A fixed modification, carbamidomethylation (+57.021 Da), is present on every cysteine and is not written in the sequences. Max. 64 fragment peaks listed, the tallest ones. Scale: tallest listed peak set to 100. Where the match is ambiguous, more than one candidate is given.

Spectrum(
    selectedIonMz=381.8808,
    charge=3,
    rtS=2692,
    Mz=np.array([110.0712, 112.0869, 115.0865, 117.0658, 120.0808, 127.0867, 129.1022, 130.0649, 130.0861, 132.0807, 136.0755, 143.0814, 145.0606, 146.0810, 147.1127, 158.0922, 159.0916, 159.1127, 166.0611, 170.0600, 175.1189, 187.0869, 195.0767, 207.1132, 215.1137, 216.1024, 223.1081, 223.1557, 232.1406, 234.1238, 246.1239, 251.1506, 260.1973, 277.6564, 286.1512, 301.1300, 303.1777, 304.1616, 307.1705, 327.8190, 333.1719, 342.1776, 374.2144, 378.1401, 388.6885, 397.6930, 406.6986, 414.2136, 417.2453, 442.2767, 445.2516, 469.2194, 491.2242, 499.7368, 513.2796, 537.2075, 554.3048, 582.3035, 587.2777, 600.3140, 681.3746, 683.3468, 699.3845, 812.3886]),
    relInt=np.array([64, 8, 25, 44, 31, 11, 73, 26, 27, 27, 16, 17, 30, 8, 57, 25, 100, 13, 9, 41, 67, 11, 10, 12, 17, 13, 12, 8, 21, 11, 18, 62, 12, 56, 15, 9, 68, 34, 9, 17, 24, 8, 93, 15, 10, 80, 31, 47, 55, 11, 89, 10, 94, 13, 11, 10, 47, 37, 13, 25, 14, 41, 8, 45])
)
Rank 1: LHYVSVAAAGR (almost certain, 99%)
Mass error: +0.8 ppm | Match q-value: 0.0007
Ion assignments: 374.2144 [y4] | 445.2516 [y5] | 303.1777 [y3] | 175.1189 [y1] | 110.0712 [immonium H] | 251.1506 [b2] | 414.2136 [b3] | 582.3035 [b5-H2O] | 158.0922 [y1-NH3] | 600.3140 [b5] | 232.1406 [y2] | 215.1137 [y2-NH3] | 136.0755 [immonium Y] | 286.1512 [y3-NH3] | 681.3746 [b6-H2O] | 513.2796 [b4] | 307.1705 [y7-H2O 2+] | 699.3845 [b6] | 223.1557 [a2] | 112.0869 [immonium R-NH3]
Looks chimeric with: GSWEEHLER [z=3] - 145.0606 [b2] | 304.1616 [y2] | 417.2453 [y3] | 554.3048 [y4] | 683.3468 [y5] | 812.3886 [y6]

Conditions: Digestion enzyme: trypsin. Run on Orbitrap Exploris 480, fragmented with HCD.